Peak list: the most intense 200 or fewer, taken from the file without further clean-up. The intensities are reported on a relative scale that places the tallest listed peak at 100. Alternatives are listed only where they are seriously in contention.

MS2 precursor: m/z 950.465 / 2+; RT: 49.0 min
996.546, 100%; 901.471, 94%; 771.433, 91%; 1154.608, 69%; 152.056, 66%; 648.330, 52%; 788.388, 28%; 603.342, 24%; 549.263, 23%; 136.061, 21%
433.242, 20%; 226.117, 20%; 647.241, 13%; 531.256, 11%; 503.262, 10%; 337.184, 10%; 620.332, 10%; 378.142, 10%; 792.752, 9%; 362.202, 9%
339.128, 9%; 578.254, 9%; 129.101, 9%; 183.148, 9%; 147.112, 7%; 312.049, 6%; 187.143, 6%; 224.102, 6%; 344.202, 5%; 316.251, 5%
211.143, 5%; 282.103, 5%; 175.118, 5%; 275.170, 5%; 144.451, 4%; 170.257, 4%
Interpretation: PLS[Phospho]GPDVGTPQPAGLASGAK (confidence 0.99)
Modifications: phosphorylation on S3
Protein match: Serine/threonine-protein kinase PAK 4 (PAK4, O96013)
Protein positions: 179-198
Taxon: Homo sapiens
Neutral mass: 1898.915 Da
Peak annotations:
y11	996.546
prec-H3PO4²⁺	901.471
y9	771.433
y13	1154.608
b7-H3PO4	648.330
y7	603.342
b6-H3PO4	549.263
y5	433.242
int PQ	226.117
b6	647.241
b4-H3PO4	337.184
b3	378.142
y4	362.202
y1-H2O	129.101
a2	183.148
y1	147.112
b2	211.143
y3	275.170

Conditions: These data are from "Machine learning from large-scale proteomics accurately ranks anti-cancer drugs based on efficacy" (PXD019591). The biological material was derived from Homo sapiens. Conditions of this sample: material: cancer cell line. The protease used was trypsin. MS instrument: Q Exactive Plus.